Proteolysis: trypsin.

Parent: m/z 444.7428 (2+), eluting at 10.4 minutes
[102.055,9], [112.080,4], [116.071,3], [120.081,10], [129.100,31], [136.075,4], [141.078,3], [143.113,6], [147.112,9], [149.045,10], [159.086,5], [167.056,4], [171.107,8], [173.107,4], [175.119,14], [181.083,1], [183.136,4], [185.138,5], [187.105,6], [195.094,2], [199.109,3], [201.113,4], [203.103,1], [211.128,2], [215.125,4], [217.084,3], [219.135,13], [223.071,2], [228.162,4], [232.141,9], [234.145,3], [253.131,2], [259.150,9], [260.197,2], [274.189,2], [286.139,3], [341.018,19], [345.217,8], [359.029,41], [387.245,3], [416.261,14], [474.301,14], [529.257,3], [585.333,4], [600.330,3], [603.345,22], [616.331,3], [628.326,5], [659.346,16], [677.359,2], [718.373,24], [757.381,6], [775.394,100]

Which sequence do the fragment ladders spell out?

Precursor at m/z 444.7428 and 2+, hence neutral mass 887.471 Da.

y series (read from the C-terminus; start 19.018, water plus a proton):
y1 175.119: +156.101 = R
y2 274.189: +99.070 = V
y4 474.301: +200.112 = a gap (could be L/I + S, or T + V, in either order)
y5 603.345: +129.044 = E
y6 718.373: +115.028 = D
y7 775.394: +57.021 = G
Remaining mass between the last y ion and MH+: 113.08 = L/I

From these steps alone: LGDE[gap 200.112]VR. L stands for leucine or isoleucine, which have the same mass.

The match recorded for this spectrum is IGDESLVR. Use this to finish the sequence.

SL accounts for the 200.112 gap (calc. 200.116).
Calculated mass 887.471 Da; observed 887.471 Da.

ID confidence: very high
Assignments: 175.12 (y1+), 274.19 (y2+), 474.30 (y4+), 603.35 (y5+), 718.37 (y6+), 775.39 (y7+), 286.14 (b3+), 585.33 (y5-H2O+), 757.38 (y7-H2O+), 102.06 (imm(E))